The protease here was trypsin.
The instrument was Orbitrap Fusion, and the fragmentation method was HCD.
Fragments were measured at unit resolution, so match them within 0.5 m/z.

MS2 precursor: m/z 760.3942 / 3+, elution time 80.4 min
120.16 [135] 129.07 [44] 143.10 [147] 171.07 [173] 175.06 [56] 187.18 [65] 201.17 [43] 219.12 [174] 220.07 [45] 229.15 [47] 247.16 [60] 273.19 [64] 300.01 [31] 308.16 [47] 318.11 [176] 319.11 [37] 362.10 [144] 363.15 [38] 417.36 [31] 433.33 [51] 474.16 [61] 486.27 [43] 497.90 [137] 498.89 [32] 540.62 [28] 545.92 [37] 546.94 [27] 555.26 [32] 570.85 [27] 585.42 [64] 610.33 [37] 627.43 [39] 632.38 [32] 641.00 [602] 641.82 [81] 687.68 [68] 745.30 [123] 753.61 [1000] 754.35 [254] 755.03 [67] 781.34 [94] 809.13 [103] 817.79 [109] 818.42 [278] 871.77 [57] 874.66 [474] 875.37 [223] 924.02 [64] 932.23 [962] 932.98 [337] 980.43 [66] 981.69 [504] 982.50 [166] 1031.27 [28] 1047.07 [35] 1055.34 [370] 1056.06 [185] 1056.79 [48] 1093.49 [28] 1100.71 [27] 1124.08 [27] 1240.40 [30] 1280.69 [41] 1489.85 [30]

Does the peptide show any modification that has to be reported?
The answer is no.

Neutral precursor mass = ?
Multiplying (m/z − 1.00728) by 3 gives a neutral mass of 2278.161 Da.

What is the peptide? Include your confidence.
1) AVFVDLEPSVIDEVRNGTYR 0.99

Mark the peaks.
175.06 -> y1, 610.33 -> y5, 433.33 -> y7 2+, 497.90 -> y8 2+, 555.26 -> y9 2+, 753.61 -> y13 2+, 817.79 -> y14 2+, 874.66 -> y15 2+, 932.23 -> y16 2+, 981.69 -> y17 2+, 1055.34 -> y18 2+, 171.07 -> b2, 318.11 -> b3, 417.36 -> b4, 809.13 -> y14-H2O 2+, 627.43 -> b6-H2O, 143.10 -> a2, 754.35 -> p-H2O 3+, 120.16 -> imm(F)

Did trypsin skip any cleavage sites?
Missed sites: 1, after R15.

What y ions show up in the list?
y1, y5, y7, y8, y9, y13, y14, y15, y16, y17 and y18.

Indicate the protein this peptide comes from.
Tubulin alpha chain (tuba5.L, A0A1L8HEI6), residues 65 to 84.

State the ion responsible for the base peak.
The signal at m/z 753.61 corresponds to y13 2+, namely the last 13 residues (PSVIDEVRNGTYR), charge 2+.